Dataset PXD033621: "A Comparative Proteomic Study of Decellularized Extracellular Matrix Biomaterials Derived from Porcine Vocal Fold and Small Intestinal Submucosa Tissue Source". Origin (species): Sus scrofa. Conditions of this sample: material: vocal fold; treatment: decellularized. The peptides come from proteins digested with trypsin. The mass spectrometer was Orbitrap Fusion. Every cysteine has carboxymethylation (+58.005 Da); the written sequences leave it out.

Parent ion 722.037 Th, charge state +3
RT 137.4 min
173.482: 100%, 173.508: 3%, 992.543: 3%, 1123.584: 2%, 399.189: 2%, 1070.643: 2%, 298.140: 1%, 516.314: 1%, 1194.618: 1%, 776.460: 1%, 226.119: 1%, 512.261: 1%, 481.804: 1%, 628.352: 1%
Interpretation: DTVTISGPQAAMSEFLQQLK
Estimated confidence: very likely, 90%
Chemical formula: C94H154N24O32S; Share of listed intensity explained: 11%; Backbone bonds with an ion: 5 of 19; Observed mass: 2163.089 Da; Stretches of unproven order: D1-A10, S13-E14, F15-L16, Q17-K20
Ion assignments:
ion	m/z
y(4)	516.314
y(6)	776.460
y(8)	992.543
y(9)	1123.584
y(10)	1194.618
b(3)-H2O	298.140
b(4)-H2O	399.189